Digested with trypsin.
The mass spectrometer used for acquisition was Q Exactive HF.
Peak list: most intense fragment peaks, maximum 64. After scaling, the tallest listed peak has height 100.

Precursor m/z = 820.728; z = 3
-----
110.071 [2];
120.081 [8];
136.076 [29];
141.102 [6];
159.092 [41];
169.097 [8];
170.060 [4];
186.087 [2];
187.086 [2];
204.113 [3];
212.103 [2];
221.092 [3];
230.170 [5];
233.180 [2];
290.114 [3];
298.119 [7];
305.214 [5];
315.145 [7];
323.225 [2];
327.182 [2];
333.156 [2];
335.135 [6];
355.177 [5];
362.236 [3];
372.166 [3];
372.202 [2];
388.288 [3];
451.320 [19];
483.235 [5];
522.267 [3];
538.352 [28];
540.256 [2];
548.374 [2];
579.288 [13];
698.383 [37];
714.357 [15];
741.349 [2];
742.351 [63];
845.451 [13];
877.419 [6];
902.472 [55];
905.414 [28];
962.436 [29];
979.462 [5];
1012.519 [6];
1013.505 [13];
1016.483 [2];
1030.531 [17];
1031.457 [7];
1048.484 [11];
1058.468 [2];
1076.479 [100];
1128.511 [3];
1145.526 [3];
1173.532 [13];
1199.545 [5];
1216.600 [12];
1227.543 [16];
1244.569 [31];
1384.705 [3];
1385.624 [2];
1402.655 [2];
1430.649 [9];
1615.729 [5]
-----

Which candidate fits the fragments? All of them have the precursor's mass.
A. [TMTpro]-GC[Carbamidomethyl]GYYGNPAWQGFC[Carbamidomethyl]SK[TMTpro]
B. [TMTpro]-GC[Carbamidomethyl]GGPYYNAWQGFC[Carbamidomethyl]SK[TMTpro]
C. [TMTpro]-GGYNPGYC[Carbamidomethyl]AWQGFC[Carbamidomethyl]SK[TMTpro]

Answer: A
Number of matched b and y ions: 19 for A, 14 for B and 13 for C.

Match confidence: 99%
Explained peaks:
120.081: imm. F
136.076: imm. Y
141.102: PA-CO internal
159.092: imm. W
169.097: PA internal
186.087: QG internal
212.103: NP internal
221.092: GY internal
305.214: intact tag
315.145: WQ internal
333.156: QGF internal
335.135: YGN internal
355.177: PAW internal
362.236: b1
372.166: WQG internal
451.320: y1
483.235: PAWQ internal
522.267: b2
538.352: y2
540.256: PAWQG internal
579.288: b3
698.383: y3
714.357: a4
742.351: b4
845.451: y4
877.419: a5
902.472: y5
905.414: b5
962.436: b6
1012.519: y6-H2O
1013.505: y6-NH3
1030.531: y6
1048.484: a7
1058.468: b7-H2O
1076.479: b7
1173.532: b8
1216.600: y7
1227.543: b9-NH3
1244.569: b9
1384.705: y9
1402.655: a10
1430.649: b10
1615.729: b12